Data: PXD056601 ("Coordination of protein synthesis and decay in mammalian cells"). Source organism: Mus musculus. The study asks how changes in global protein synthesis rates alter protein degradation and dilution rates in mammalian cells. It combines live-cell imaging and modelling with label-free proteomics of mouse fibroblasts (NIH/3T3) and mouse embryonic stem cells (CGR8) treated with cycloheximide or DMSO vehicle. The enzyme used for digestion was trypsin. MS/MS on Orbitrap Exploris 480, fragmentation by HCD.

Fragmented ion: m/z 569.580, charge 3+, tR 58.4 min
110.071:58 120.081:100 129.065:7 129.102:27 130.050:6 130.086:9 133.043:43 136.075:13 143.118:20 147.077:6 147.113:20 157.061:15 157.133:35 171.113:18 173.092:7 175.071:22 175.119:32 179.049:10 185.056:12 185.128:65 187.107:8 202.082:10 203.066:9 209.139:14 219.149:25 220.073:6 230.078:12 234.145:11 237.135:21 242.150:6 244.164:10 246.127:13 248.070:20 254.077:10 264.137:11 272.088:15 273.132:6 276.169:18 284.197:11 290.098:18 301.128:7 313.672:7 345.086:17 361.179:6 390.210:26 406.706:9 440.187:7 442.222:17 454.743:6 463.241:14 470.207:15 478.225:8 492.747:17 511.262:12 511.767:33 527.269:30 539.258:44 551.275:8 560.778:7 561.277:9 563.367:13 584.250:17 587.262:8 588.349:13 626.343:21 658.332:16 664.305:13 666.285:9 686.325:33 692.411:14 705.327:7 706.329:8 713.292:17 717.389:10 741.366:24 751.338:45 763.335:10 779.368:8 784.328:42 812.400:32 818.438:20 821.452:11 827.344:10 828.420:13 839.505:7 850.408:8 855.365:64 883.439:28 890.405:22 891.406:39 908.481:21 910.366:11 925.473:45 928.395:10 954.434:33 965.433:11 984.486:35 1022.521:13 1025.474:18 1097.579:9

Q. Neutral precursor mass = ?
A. 1705.718 Da, from (m/z − 1.00728) × 3.

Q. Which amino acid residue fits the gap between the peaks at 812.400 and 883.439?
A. The gap comes to 71.039. The residue that fits is alanine (A), residue mass 71.037.

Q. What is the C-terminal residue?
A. Arginine, symbol R.

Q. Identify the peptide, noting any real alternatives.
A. {"DSC(+57.02)SC(+57.02)LTAADVHSAGR": "99%"}

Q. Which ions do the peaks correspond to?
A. 110.071 = H immonium, 133.043 = C(cam) immonium, 984.486 = y10, 812.400 = y8, 175.119 = y1, 527.269 = y5, 883.439 = y9, 390.210 = y4, 741.366 = y7, 175.071 = a2, 626.343 = y6, 442.222 = y9^2+, 345.086 = b3-H2O, 492.747 = y10^2+, 664.305 = y13-NH3^2+, 185.056 = b2-H2O, 264.137 = y5^2+, 203.066 = b2, 406.706 = y8^2+, 1097.579 = y11, 313.672 = y6^2+
Likely co-fragmented peptide: HVSSGAFPPSTNEHLK/3 at m/z 569.95, with 147.113 = y1, 237.135 = b2, 539.258 = b6, 686.325 = b7, 828.420 = y7, 925.473 = y8, 1022.521 = y9